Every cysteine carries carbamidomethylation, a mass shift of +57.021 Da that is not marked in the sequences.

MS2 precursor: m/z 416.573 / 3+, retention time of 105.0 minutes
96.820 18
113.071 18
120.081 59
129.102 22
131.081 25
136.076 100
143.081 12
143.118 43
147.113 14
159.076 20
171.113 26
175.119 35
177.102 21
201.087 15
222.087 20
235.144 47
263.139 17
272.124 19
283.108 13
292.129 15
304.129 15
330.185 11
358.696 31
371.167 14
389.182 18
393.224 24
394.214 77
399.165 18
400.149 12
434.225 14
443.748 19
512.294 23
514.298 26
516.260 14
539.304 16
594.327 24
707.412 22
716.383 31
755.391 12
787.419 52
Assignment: VAAEAVLSMTKK (0.90)
Share of listed intensity explained: 16% | Cleavages seen: 4 of 11 | Neutral mass: 1246.697 Da
What each peak is:
143.118	a2
171.113	b2
594.327	y5
707.412	y6
129.102	y1-H2O
539.304	y10++
147.113	y1

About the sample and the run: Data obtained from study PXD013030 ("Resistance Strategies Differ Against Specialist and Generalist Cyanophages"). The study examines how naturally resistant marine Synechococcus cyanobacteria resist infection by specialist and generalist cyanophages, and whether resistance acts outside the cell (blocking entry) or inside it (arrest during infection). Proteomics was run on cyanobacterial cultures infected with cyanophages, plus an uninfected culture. Recorded for this sample: organism: Synechococcus; treatment: uninfected. The proteins had been digested by trypsin. Recorded with HCD fragmentation (instrument: Q Exactive).